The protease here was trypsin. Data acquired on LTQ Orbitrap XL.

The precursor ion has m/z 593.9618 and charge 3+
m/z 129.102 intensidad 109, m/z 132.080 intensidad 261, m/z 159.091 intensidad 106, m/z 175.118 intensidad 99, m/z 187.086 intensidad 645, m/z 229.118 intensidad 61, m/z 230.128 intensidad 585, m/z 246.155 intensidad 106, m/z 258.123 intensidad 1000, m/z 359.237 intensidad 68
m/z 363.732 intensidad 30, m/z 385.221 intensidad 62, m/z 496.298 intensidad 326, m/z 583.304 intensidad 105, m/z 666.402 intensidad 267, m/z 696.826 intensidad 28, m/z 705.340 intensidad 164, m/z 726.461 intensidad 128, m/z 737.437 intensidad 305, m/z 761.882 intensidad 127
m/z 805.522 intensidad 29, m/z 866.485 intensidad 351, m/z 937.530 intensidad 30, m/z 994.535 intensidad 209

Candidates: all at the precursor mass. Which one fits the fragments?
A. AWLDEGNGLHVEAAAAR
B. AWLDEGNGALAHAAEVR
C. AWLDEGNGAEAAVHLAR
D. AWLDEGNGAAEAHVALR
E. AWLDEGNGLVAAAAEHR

Candidate C.

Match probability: 0.99
Fragment assignments: 159.091 -> Imm-W, 175.118 -> y1, 229.118 -> int(LD), 230.128 -> a2, 246.155 -> y2, 258.123 -> b2, 359.237 -> y3, 496.298 -> y4, 583.304 -> y12++, 666.402 -> y6, 696.826 -> y14-NH3++, 705.340 -> y14++, 737.437 -> y7, 761.882 -> y15++, 866.485 -> y8, 937.530 -> y9, 994.535 -> y10